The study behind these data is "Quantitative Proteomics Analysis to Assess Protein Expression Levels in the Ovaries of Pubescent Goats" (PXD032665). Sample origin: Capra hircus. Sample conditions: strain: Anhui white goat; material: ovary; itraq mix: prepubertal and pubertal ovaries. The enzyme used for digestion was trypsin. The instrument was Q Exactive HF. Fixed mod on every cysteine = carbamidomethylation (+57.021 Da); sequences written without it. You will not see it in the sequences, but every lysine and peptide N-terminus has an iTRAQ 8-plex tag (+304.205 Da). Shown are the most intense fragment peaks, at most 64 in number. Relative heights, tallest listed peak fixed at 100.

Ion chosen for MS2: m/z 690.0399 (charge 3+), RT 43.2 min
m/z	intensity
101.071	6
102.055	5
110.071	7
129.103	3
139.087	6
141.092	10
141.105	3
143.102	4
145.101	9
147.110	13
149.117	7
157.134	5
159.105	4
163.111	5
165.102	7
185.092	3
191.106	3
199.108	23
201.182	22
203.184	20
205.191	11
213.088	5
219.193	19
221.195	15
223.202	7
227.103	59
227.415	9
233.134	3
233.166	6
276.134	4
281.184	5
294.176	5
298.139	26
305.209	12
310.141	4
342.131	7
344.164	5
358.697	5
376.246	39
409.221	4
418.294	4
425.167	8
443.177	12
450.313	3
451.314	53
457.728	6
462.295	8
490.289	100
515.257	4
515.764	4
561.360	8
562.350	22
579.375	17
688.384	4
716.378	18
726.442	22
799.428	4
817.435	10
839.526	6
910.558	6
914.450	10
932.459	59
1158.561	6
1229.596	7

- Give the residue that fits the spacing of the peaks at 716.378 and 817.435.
  For a gap of 101.057, the match is threonine (T), with residue mass 101.048.

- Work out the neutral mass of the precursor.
  Evaluating 3 × (m/z − 1.00728) gives 2067.098 Da.

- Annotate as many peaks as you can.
  451.31 y1, 579.38 y2, 726.44 y3, 839.53 y4, 910.56 y5, 376.25 b1, 490.29 b2, 716.38 b4, 817.44 b5, 932.46 b6, 1158.56 b8, 1229.60 b9, 561.36 y2-H2O, 562.35 y2-NH3, 799.43 b5-H2O, 914.45 b6-H2O, 462.30 a2, 185.09 int DP-CO, 199.11 int PE-CO, 213.09 int DP, 227.10 int PE, 276.13 int FQ, 298.14 int PEA, 342.13 int DPE, 443.18 int PETD, 101.07 Imm-Q, 102.06 Imm-E, 305.21 whole tag

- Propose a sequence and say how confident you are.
  ANPETDPEALFQK
How sure: 99%

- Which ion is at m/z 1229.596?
  The annotation at m/z 1229.596 is b9, which stands for the first 9 residues (ANPETDPEA), charge 1+.